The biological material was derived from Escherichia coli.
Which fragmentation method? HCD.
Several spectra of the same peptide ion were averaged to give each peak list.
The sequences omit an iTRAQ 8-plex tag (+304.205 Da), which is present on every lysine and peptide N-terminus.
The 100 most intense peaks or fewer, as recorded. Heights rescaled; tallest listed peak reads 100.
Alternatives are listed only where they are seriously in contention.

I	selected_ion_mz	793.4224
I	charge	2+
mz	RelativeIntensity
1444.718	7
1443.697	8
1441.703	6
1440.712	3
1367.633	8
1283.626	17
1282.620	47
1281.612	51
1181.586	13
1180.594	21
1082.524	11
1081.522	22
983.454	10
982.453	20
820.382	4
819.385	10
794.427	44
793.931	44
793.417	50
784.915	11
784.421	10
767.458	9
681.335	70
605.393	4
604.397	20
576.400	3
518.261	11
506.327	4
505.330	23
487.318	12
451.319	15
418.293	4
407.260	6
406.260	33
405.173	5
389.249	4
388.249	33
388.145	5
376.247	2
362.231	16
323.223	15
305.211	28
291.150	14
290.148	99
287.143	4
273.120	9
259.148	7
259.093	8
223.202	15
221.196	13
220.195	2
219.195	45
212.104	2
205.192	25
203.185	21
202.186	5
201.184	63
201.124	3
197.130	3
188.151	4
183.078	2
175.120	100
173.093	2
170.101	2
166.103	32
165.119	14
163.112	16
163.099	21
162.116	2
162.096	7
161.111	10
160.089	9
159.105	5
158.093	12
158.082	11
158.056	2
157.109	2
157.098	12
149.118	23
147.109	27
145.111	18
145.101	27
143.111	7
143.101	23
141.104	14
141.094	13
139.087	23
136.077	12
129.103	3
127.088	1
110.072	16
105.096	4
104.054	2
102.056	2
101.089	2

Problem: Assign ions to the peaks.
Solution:
175.120  y1 +R
290.148  y2 +D
405.173  y3 +D
518.261  y4 +I
819.385  y7 +TAE
982.453  y8 +Y
1081.522  y9 +V
1180.594  y10 +V
406.260  b1 +T
505.330  b2 +V
604.397  b3 +V
767.458  b4 +Y
157.109  y1-H2O
158.093  y1-NH3
273.120  y2-NH3
388.145  y3-NH3
487.318  b2-H2O
576.400  a3
784.421  p-H2O++
784.915  p-NH3++
793.417  p++
102.056  imm E
136.077  imm Y
305.211  tag ion
291.150  y2 isotope
407.260  b1 isotope
506.327  b2 isotope
605.393  b3 isotope
793.931  p++ isotope
794.427  p++ 2nd isotope
820.382  y7 isotope
983.454  y8 isotope
1082.524  y9 isotope
1181.586  y10 isotope

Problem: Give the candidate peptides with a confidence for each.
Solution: TVVYTAEIDDR (near certain)

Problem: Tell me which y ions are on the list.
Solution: y1, y2, y3, y4, y7, y8, y9 and y10.

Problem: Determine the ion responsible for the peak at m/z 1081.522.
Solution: The ion at m/z 1081.522 is y9, corresponding to the last 9 residues (VYTAEIDDR), charge 1+.